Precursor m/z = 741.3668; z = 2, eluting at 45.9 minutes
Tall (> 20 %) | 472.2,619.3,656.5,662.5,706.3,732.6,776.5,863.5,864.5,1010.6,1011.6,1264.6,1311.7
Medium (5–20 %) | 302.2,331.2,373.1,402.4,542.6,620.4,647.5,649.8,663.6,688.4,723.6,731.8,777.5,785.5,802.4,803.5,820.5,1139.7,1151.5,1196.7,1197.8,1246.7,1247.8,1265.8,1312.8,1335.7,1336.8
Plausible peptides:
- AVDGEFSNPYALAK, near certain
Mods: none
Backbone bonds with an ion: 11 of 13
Neutral mass: 1480.719 Da
Peak identities: 331.2 = y3, 402.4 = y4, 662.5 = y6, 776.5 = y7, 863.5 = y8, 1010.6 = y9, 1139.7 = y10, 1196.7 = y11, 1311.7 = y12, 656.5 = y12^2, 472.2 = b5, 619.3 = b6, 706.3 = b7, 820.5 = b8, 1151.5 = b11, 1264.6 = b12, 1335.7 = b13, 647.5 = y12-18^2, 688.4 = b7-18, 802.4 = b8-18, 1246.7 = b12-18, 732.6 = precursor-18^2, 620.4 = b6 M+1, 663.6 = y6 M+1, 777.5 = y7 M+1, 864.5 = y8 M+1, 1011.6 = y9 M+1, 1197.8 = y11 M+1, 1265.8 = b12 M+1, 1312.8 = y12 M+1, 1336.8 = b13 M+1

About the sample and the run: Experimental condition: run type: fraction series; organism: Methanosaeta and Candidatus Velamenicoccus archaeovorus (enrichment culture); material: cells; medium: methanogenic medium with limonene as carbon source; fraction: gel slice 10. Digested with trypsin. Run on LTQ Orbitrap Velos, fragmented with CID. Fragment tolerance: 0.5 m/z.